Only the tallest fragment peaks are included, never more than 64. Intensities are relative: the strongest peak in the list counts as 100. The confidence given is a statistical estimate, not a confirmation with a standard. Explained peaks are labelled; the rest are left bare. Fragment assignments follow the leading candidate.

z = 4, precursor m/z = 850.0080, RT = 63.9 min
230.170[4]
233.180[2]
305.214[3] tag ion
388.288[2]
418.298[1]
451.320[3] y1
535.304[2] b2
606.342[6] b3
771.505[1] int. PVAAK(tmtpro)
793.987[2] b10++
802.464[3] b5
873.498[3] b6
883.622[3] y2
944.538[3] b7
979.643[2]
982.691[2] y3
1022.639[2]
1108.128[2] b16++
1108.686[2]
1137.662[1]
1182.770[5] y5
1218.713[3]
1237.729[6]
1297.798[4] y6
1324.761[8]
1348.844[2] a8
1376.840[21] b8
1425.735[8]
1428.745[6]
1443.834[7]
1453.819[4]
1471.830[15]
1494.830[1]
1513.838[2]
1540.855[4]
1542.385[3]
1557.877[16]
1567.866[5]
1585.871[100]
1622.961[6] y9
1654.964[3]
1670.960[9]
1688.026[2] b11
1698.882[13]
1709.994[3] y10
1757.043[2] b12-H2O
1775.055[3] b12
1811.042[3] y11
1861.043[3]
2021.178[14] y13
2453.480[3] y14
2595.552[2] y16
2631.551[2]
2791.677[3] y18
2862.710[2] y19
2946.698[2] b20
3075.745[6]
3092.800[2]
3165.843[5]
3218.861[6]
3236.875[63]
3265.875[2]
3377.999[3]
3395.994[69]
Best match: (tmtpro)-TEAPVAAK(tmtpro)PLTSPLDDAEVK(tmtpro)K(tmtpro)
Probability correct: 99%
Monoisotopic mass: 3396.0022 Da
Matched intensity: 22%
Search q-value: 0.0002
Source protein: Vesicle-associated membrane protein-associated protein B (Vapb, Q9Z269)
Residues: 148-168
Taxon: Rattus norvegicus
Residues the ladder does not order: T1-E2, P4-V5, P9-L10, P13-D15, A17-E18

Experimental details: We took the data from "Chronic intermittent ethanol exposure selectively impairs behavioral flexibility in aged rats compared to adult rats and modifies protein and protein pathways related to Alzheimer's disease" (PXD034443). The sample originates from Rattus norvegicus. The sample: material: hippocampus; time: aged (70 weeks old at start); tmt mix: ethanol gavage and water gavage rats; fraction: 6. Protein digestion was performed with trypsin. The instrument used was Q Exactive HF.